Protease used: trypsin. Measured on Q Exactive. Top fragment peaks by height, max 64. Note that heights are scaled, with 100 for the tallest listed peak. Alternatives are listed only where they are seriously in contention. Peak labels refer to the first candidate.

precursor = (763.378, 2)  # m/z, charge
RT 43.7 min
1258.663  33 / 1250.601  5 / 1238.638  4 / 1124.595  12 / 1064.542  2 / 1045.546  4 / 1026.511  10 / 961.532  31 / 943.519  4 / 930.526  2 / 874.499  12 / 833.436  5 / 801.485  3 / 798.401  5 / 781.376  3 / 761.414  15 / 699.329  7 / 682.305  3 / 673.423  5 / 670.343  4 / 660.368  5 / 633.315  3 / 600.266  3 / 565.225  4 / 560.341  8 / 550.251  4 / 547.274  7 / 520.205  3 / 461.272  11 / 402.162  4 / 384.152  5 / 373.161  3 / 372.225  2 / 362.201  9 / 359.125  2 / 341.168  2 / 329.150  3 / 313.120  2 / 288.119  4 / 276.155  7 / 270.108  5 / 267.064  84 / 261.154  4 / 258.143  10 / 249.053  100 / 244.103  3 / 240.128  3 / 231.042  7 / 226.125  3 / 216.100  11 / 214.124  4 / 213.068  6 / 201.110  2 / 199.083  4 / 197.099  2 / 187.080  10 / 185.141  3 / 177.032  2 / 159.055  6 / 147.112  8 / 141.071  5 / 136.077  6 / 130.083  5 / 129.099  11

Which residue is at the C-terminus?
Lysine [K].

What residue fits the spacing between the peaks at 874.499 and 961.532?
The interval measures 87.033 and matches serine (S), residue mass 87.032.

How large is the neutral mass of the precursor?
1524.741 Da, which is the difference m/z − 1.00728 multiplied by 2.

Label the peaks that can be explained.
147.11: y(1) +K, 276.16: y(2) +E, 660.37: y(5) +IRD, 761.41: y(6) +T, 874.50: y(7) +L, 961.53: y(8) +S, 1124.60: y(9) +Y, 1238.64: y(10) +N, 670.34: y(11)++ +T, 288.12: b(3) +ADT, 402.16: b(4) +N, 565.23: b(5) +Y, 1250.60: b(11), 258.14: y(2)-H2O, 943.52: y(8)-H2O, 270.11: b(3)-H2O, 384.15: b(4)-H2O, 136.08: imm(Y)

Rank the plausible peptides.
ADTNYSLTIRDEK, 99%

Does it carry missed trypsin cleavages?
1 left uncut: after R10.